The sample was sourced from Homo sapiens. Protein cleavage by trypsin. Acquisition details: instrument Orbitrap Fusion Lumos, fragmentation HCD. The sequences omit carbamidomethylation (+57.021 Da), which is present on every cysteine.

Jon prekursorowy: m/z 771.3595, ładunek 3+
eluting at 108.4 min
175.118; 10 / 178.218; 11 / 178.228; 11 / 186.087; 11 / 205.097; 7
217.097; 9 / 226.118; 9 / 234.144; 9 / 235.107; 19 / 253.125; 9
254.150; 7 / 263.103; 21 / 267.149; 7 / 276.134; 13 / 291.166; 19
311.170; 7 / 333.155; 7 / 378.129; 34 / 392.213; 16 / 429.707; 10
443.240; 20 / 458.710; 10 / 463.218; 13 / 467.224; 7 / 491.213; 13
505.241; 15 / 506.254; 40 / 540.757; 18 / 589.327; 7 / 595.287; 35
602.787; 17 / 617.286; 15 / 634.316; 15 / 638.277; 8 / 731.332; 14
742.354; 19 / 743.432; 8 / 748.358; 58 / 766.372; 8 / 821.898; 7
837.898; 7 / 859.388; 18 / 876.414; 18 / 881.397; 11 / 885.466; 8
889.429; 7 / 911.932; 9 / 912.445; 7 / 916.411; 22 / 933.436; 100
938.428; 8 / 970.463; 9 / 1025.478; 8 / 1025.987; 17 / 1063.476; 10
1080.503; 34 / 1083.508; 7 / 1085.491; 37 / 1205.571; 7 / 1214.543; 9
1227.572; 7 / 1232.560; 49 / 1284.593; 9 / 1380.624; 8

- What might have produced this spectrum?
  FDDLFKDFGFFGQNQNTGSK [near certain, 99%]

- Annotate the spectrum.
  186.087 [int(GQ)] | 205.097 [int(FG)] | 234.144 [y(2)] | 235.107 [a(2)] | 263.103 [b(2)] | 291.166 [y(3)] | 333.155 [int(FGQ)] | 378.129 [b(3)] | 392.213 [y(4)] | 429.707 [y(8)-H2O(2+)] | 458.710 [y(9)-NH3(2+)] | 463.218 [a(4)] | 467.224 [y(9)(2+)] | 491.213 [b(4)] | 506.254 [y(5)] | 540.757 [y(10)(2+)] | 617.286 [y(6)-NH3] | 634.316 [y(6)] | 638.277 [b(5)] | 731.332 [y(7)-NH3] | 748.358 [y(7)] | 766.372 [b(6)] | 837.898 [y(15)(2+)] | 859.388 [y(8)-NH3] | 876.414 [y(8)] | 881.397 [b(7)] | 916.411 [y(9)-NH3] | 933.436 [y(9)] | 1025.478 [y(18)(2+)] | 1025.987 [y(18)(2+)+i] | 1063.476 [y(10)-NH3] | 1080.503 [y(10)] | 1085.491 [b(9)] | 1214.543 [b(10)-H2O] | 1227.572 [y(11)] | 1232.560 [b(10)] | 1284.593 [y(12)]

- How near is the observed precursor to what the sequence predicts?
  Theoretical m/z 771.3588; mass error +0.9 ppm.

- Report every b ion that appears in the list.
  b2, b3, b4, b5, b6, b7, b9 and b10.

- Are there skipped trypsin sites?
  Missed cleavages: 1; C-terminal to K6.